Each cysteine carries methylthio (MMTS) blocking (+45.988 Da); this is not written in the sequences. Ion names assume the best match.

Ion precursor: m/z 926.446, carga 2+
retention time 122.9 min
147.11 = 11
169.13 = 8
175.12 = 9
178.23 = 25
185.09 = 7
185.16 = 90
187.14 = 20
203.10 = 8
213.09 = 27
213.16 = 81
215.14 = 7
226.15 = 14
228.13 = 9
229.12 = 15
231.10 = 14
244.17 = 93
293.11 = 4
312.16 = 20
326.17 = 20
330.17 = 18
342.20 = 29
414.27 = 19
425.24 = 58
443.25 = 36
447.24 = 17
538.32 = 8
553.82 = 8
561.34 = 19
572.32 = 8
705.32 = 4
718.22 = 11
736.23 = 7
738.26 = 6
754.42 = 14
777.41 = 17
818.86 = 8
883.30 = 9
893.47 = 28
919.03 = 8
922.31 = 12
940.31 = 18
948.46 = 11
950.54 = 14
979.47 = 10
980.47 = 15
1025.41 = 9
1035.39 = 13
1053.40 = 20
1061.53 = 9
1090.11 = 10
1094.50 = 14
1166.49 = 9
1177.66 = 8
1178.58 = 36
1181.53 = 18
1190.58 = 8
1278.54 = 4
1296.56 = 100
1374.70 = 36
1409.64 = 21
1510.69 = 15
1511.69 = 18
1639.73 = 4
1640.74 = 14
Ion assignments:
147.11 → y(1) +K
244.17 → y(2) +P
414.27 → y(4) +GI
561.34 → y(5) +F
777.41 → y(7) +SE
979.47 → y(9) +SD
1094.50 → y(10) +D
1181.53 → y(11) +S
1296.56 → y(12) +N[+0.9840]
1409.64 → y(13) +I
705.32 → y(13)(2+)
1510.69 → y(14) +T
1639.73 → y(15) +E
213.16 → b(2) +IV
342.20 → b(3) +E
443.25 → b(4) +T
226.15 → y(2)-18
1278.54 → y(12)-18
425.24 → b(4)-18
538.32 → b(5)-18
185.16 → a(2)
187.14 → int TI-28
203.10 → int ET-28
213.09 → int ET-18
215.14 → int TI
229.12 → int VE
231.10 → int ET
312.16 → int VET-18
330.17 → int VET
1511.69 → y(14) 13C
What it could be:
* IVETIN[+0.9840]SDSDSEFGIPK	0.99
Modified residues: deamidation on N6; Elemental formula: C80H126N18O32; Explained intensity: 64%; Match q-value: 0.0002; Protein match: DNA topoisomerase 2-beta (Top2b, Q64511); Protein positions: 1503-1519; Residues the ladder does not order: I1-V2, S9-D10, S11-E12, G14-I15

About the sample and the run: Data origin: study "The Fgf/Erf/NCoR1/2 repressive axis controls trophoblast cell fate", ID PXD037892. Species of origin: Mus musculus. Anti-FLAG M2 co-immunoprecipitation from nuclear extracts of Tbl1x-3xFlag trophoblast stem cells; on-bead trypsin/LysC digestion; nano RSLC coupled to Orbitrap Fusion Lumos or Q Exactive HF. The sample: strain: TSGFP trophoblast stem cell line; material: trophoblast stem cells; genotype: Tbl1x-3xFlag overexpression; treatment: PD0325901; dose: 3 µM; extract: anti-FLAG co-immunoprecipitation of nuclear extract, on-bead digest; method: Orbitrap Fusion Lumos. Proteins were subjected to digestion with trypsin. These are HCD spectra.